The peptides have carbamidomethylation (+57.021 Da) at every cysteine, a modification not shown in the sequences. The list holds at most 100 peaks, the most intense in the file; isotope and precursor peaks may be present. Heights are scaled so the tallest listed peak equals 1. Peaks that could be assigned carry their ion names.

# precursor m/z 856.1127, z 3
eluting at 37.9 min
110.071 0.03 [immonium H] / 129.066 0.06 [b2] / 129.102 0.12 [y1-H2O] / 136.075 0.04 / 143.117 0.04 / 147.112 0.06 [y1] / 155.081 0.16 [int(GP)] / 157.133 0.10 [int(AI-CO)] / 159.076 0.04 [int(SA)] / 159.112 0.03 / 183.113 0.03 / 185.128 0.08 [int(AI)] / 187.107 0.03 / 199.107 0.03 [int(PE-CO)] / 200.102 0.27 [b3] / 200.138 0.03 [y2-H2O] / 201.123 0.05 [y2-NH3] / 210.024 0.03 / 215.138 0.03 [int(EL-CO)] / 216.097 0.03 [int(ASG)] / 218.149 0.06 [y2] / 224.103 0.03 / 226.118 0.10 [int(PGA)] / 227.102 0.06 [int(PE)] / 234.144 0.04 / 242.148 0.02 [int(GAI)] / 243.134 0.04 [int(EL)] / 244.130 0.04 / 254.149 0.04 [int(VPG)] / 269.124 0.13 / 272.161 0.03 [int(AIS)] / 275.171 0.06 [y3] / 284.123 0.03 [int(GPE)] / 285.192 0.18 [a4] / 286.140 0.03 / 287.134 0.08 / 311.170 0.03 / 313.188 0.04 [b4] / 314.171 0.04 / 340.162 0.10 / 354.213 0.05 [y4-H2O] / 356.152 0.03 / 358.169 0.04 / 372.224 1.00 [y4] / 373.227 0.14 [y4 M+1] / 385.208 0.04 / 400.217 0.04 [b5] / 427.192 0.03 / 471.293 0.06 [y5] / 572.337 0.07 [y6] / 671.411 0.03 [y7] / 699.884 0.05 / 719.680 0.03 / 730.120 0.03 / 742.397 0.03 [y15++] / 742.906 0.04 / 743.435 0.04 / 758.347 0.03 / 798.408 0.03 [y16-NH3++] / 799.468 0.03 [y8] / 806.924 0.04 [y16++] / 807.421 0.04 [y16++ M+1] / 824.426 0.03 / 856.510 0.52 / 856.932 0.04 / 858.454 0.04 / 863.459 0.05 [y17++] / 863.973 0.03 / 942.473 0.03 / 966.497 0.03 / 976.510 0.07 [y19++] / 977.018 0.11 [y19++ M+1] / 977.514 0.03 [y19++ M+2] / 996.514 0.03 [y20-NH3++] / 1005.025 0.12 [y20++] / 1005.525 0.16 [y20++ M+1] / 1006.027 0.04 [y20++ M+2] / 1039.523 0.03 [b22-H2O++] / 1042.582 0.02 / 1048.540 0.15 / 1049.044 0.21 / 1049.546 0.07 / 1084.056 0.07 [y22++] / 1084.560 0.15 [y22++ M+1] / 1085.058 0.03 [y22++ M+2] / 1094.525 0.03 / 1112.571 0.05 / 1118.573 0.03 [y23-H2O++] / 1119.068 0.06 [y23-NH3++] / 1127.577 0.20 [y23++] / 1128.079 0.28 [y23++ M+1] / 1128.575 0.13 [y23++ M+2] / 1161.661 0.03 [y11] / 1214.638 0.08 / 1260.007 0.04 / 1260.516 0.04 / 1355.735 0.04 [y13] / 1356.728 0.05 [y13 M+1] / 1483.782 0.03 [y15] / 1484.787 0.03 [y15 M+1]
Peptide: AGAISASGPELEGAGHSKFQVTVPGAK (almost certain)
Modifications: none | Calculated mass: 2565.3187 Da | Error: -1.0 ppm | Bonds covered: 19 of 26 | Order not fixed by the main ion series: A1-G2, A6-S7, P9-E10, G13-A14, G15-H16, S17-F19

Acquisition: Sample organism: Mus musculus. Recorded for this sample: material: keratinocytes; genotype: Cre-inducible TurboID-MAP3K1 transgenic. The digestion used trypsin. Mass spectrometer Orbitrap Eclipse, fragmentation HCD.